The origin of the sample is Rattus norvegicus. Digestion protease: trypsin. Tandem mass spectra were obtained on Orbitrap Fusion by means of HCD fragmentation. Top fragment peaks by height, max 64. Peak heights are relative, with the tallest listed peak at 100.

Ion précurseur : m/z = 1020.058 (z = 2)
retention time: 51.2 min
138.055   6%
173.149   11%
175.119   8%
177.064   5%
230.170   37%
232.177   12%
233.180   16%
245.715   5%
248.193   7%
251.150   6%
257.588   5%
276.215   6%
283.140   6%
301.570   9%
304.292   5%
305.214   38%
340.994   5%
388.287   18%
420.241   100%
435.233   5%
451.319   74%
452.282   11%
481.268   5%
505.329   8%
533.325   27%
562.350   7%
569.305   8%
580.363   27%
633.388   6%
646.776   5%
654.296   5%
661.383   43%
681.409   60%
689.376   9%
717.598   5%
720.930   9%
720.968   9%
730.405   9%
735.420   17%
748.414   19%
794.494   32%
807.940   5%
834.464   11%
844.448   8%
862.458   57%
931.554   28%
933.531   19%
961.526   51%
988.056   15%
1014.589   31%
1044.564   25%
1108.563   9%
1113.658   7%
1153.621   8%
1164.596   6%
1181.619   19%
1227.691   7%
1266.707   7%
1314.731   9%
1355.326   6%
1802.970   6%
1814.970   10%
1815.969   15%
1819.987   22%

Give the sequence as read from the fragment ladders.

The 2+ precursor ion, m/z 1020.058, has neutral mass 2038.101 Da.

We read the y series from the C-terminus, starting from water plus a proton (19.018):
y1 451.319: +432.301 = K(+304.21)
y2 580.363: +129.044 = E
y3 681.409: +101.046 = T
y4 794.494: +113.085 = L/I
y5 931.554: +137.060 = H
How far from the last y ion to MH+? 1107.55 = a stretch of undetermined residues

b ions in order from the N-terminus, measured from a proton (1.007):
b1 420.241: +419.234 = D with the terminal +304.21
b2 533.325: +113.084 = L/I
b3 661.383: +128.058 = Q
b4 748.414: +87.031 = S
b5 862.458: +114.044 = N
b6 961.526: +99.068 = V
b7 1108.563: +147.037 = M(+15.99)

For the matched peptide, [TMTpro]-DLQSNVM[Oxidation]HLTEK[TMTpro], the calculated mass is 2038.101 Da. The mass differences alone cannot distinguish L from I.

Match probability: 99%
Fragment assignments: 251.150 [internal HL]; 305.214 [intact tag]; 420.241 [b1+]; 451.319 [y1+]; 505.329 [a2+]; 533.325 [b2+]; 562.350 [y2-H2O+]; 580.363 [y2+]; 633.388 [a3+]; 661.383 [b3+]; 681.409 [y3+]; 730.405 [b4-H2O+]; 748.414 [b4+]; 794.494 [y4+]; 834.464 [a5+]; 844.448 [b5-H2O+]; 862.458 [b5+]; 931.554 [y5+]; 933.531 [a6+]; 961.526 [b6+]; 988.056 [parent-CH4SO++]; 1014.589 [y6-CH4SO+]; 1044.564 [b7-CH4SO+]; 1108.563 [b7+]; 1113.658 [y7-CH4SO+]; 1181.619 [b8-CH4SO+]; 1314.731 [y9-CH4SO+]